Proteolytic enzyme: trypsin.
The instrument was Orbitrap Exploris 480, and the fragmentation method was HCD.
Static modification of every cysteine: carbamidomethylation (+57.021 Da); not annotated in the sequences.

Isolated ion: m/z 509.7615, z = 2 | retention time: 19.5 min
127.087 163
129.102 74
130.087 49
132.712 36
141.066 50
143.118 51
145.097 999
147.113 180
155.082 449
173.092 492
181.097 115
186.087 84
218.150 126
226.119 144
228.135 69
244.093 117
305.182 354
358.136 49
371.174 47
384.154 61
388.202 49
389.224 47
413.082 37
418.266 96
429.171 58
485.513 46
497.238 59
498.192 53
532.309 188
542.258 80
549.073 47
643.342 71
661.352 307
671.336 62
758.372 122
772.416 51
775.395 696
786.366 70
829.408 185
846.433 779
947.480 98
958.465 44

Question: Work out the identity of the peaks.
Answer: a2 at 145.097; y8 at 846.433; y7 at 775.395; b2 at 173.092; b2-H2O at 155.082; y3 at 305.182; y6 at 661.352; y5 at 532.309; y8-NH3 at 829.408; y1 at 147.113; b3-H2O at 226.119; y2 at 218.150; y7-NH3 at 758.372; internal NE at 244.093; y9 at 947.480; y4 at 418.266; internal AN at 186.087; y1-H2O at 129.102; y6-H2O at 643.342; internal NL at 228.135; internal ANEN at 429.171; y1-NH3 at 130.087; internal NEN at 358.136; y7 2+ at 388.202

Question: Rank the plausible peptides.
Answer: ATANENLSAK (99%)

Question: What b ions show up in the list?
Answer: b2.

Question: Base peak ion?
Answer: m/z 145.097 is a2: the first 2 residues (AT), charge 1+, minus CO.